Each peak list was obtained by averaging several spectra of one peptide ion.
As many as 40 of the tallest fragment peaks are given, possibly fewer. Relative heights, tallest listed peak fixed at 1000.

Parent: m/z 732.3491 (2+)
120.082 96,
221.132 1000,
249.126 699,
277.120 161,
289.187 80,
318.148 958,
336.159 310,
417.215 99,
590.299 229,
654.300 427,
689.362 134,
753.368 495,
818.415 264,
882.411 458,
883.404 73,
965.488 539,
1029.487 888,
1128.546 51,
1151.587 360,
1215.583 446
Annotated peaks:
120.082 → imm. F
221.132 → a2
249.126 → b2
277.120 → int FE
289.187 → y3
318.148 → b3-H2O
336.159 → b3
417.215 → b4-H2O
590.299 → y6-CH4SO
654.300 → y6
689.362 → y7-CH4SO
753.368 → y7
818.415 → y8-CH4SO
882.411 → y8
883.404 → y8 13C
965.488 → y9-CH4SO
1029.487 → y9
1128.546 → y10
1151.587 → y11-CH4SO
1215.583 → y11
Best hit: TFSVFEVSMM[Oxidation]AAK (low); TFSVFEVSM[Oxidation]MAAK (low)
Localization is not certain.

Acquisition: The sample was taken from Zea mays. Fragmentation was carried out by CID.